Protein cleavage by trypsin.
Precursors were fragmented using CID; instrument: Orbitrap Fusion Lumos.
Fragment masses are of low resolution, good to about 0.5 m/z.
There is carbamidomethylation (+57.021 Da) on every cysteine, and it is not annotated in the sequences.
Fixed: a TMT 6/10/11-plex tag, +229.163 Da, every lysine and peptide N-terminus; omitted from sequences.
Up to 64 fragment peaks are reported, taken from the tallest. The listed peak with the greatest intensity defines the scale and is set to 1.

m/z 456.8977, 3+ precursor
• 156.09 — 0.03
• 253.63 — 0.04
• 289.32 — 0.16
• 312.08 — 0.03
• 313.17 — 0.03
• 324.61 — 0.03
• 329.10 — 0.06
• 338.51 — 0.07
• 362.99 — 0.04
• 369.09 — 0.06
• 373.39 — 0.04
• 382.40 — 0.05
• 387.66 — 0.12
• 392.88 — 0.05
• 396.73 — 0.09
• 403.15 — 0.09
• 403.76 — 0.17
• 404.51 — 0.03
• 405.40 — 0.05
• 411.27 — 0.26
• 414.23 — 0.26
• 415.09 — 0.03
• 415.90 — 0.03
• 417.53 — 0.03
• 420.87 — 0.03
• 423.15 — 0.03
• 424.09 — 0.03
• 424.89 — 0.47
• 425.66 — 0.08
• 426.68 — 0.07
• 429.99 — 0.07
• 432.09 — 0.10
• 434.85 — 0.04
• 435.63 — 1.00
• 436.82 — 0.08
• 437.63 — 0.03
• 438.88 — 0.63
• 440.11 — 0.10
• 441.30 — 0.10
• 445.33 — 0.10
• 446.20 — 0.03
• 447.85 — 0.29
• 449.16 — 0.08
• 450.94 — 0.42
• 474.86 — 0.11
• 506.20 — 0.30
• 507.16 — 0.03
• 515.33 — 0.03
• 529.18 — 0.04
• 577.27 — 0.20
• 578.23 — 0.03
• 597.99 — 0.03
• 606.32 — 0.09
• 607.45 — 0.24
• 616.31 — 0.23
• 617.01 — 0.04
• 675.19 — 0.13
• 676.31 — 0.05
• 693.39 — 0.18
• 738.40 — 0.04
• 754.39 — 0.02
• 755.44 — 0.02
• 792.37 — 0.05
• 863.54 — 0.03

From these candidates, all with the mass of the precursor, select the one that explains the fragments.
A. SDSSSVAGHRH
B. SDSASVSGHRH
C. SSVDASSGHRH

Option A: SDSSSVAGHRH. Tally of matched b and y ions: 18 for A, 10 for B and 9 for C.

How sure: very high, 99%
Labelled peaks:
- y1, 156.09
- y5^2+ or a1, 289.32
- y2, 312.08
- y7^2+, 382.40
- b6-H2O^2+, 387.66
- b6^2+, 396.73
- b2-H2O, 414.23
- b2-H2O 13C, 415.09
- y3, 449.16
- precursor-H2O^3+, 450.94
- y4, 506.20
- y4 13C, 507.16
- b9^2+, 529.18
- y5, 577.27
- y5 13C, 578.23
- b4, 606.32
- b10^2+, 607.45
- b5-H2O, 675.19
- b5, 693.39
- b6, 792.37
- b7, 863.54